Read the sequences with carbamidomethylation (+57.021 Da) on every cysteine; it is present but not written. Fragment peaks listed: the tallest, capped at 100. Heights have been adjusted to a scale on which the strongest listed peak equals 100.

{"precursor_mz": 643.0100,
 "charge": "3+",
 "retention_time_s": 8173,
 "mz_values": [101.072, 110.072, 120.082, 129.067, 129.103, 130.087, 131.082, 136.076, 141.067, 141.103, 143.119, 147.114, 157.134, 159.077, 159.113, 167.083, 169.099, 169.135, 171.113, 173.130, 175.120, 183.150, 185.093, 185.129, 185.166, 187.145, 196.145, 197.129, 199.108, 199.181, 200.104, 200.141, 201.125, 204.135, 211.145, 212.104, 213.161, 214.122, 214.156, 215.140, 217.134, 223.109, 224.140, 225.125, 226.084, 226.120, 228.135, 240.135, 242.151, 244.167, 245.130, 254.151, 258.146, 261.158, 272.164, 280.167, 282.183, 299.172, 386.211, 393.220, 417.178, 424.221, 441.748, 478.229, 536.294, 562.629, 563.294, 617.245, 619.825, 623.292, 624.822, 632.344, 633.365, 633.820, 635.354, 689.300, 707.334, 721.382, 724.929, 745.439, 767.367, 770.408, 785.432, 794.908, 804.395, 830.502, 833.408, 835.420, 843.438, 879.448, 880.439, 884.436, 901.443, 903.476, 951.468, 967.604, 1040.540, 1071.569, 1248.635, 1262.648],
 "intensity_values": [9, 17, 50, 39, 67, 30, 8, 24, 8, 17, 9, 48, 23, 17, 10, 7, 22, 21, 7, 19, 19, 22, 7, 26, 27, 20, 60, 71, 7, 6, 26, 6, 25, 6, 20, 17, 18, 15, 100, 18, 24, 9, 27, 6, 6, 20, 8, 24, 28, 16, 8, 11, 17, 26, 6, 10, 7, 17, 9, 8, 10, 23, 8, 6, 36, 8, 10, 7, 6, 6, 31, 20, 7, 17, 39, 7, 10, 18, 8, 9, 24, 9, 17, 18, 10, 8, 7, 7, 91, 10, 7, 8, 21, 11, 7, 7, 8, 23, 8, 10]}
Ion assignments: a1 = 101.072, immonium F = 120.082, y1-H2O = 129.103, y1-NH3 = 130.087, y2²⁺ = 131.082, immonium Y = 136.076, y1 = 147.114, a2 = 214.156, b2-H2O = 224.140, b2-NH3 = 225.125, b2 = 242.151, y2 = 261.158, int(PFGD) = 417.178, y3 = 424.221, int(PPPAD) = 478.229, y15³⁺ = 562.629, y11²⁺ = 635.354, y6 = 707.334, y13²⁺ = 721.382, y14²⁺ = 794.908, y7 = 804.395, y15²⁺ = 843.438, y8 = 901.443
Peptide: QIPFGDVRLPPPADYNK (high)
PTMs: none | Chemical formula: C89H135N23O25 | Monoisotopic mass: 1925.9999 Da | Precursor error: +4.3 ppm | Matched intensity: 37% | Cleavages seen: 10 of 16 | Protein: RNA-binding protein FXR2 (FXR2, P51116) | Neutral mass: 1926.008 Da | Order taken from the database: Q1-I2, G5-D6, V7-L9, P12-D14

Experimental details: Origin (species): Homo sapiens. The peptides come from proteins digested with trypsin. Spectra were acquired by HCD fragmentation.